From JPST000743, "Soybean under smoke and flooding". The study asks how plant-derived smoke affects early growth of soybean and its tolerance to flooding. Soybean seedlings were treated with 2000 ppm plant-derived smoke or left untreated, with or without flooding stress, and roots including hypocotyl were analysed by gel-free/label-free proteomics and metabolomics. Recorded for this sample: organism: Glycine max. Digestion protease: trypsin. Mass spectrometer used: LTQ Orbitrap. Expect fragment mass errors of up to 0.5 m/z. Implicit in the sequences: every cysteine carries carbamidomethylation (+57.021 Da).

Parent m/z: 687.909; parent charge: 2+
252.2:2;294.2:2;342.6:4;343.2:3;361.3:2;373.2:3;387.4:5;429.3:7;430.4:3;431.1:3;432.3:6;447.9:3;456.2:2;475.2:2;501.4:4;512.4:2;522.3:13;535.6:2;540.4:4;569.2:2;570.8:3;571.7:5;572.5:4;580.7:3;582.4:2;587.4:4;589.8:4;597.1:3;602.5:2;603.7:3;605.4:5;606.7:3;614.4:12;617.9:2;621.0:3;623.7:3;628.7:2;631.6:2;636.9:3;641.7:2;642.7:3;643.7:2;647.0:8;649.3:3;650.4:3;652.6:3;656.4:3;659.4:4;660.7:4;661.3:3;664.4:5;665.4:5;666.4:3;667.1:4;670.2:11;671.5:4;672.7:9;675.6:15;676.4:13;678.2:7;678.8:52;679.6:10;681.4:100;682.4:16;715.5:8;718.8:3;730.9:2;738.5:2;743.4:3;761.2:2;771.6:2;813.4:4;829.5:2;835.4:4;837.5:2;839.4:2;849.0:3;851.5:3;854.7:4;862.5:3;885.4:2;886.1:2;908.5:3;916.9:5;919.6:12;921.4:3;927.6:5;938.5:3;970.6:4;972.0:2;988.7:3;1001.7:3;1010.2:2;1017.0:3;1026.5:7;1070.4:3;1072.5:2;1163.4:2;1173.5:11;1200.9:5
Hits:
  LTQLGFTNLVLR (99%)
Explained intensity: 20%; Precursor neutral mass: 1373.803 Da; Residues whose order the peaks leave open: L1-Q3, N8-L9, V10-L11
Peak labels:
678.8  precursor-18^2
919.6  y8
614.4  y5
715.5  y6
1200.9  b11
387.4  y3
970.6  b9-18
862.5  y7
988.7  b9
743.4  b7-18
343.2  b3
456.2  b4